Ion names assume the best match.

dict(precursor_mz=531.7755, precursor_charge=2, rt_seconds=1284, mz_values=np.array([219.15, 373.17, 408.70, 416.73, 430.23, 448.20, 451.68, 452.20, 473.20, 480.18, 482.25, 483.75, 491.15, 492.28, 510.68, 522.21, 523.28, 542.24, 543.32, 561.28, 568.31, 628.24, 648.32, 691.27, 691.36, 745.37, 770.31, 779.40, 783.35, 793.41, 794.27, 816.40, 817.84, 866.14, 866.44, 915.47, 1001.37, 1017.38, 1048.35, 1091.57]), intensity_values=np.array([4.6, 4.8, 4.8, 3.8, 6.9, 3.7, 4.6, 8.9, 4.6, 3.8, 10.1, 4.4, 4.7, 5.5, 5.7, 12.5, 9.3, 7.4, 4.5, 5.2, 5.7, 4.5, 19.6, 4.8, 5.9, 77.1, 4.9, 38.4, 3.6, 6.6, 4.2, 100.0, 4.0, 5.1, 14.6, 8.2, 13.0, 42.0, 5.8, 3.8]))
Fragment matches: 448.20 y4; 561.28 y5; 648.32 y6; 745.37 y7; 816.40 y8; 408.70 y8^2; 915.47 y9; 219.15 a2
ID: FVAPSLEDGK, probability 0.99
Formula: C48H75N11O16 | Mass error: -2.7 ppm | Intensity explained: 45% | Cleavages seen: 6 of 9 | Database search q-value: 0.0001 | Protein: Uncharacterized protein (PDIGIT_LOCUS3927, A0A9W4U9K8) | Protein positions: 39-48 | Taxon: Periconia digitata

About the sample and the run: The sample was obtained from Periconia digitata. Conditions of this sample: strain: Y3 (CNCM I-4278); material: mycelium. Cleaved with trypsin. Data were collected on timsTOF Pro.